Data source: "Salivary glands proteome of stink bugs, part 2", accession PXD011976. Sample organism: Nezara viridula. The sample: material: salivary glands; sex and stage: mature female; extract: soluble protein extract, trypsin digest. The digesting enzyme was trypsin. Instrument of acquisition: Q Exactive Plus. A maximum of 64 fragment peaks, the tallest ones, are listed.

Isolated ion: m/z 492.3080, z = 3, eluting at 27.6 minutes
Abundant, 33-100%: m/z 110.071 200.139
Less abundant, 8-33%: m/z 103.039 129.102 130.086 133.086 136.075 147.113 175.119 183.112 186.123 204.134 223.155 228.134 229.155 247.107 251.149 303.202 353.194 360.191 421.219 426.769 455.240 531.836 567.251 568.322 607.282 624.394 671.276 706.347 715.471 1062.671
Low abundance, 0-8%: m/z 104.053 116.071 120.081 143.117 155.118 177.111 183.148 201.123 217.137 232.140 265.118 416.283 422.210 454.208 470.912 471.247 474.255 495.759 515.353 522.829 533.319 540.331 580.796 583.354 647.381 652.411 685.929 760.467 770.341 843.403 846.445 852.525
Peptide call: NLGKPLHSLVIVGK
P(correct): 99%
Elemental formula: C68H119N19O17
Calculated mass: 1473.9031 Da
Precursor mass error: -0.7 ppm
Share of listed intensity explained: 53%
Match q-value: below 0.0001
Species: Nezara viridula
Neutral mass: 1473.902 Da
Order not fixed by the main ion series: N1-L2, G3-K4, P5-L6, S8-L9
Labelled peaks: {"110.07": "imm(H)", "200.14": "a2", "531.84": "y10^2", "129.10": "y1-H2O", "204.13": "y2", "624.39": "y12^2", "223.16": "int LH-CO", "186.12": "y2-H2O", "303.20": "y3", "251.15": "int LH", "183.11": "int SL-H2O", "715.47": "y7", "426.77": "y8^2", "228.13": "b2", "147.11": "y1", "130.09": "y1-NH3", "1062.67": "y10", "522.83": "y10-H2O^2", "852.53": "y8", "201.12": "int SL", "515.35": "y5", "416.28": "y4"}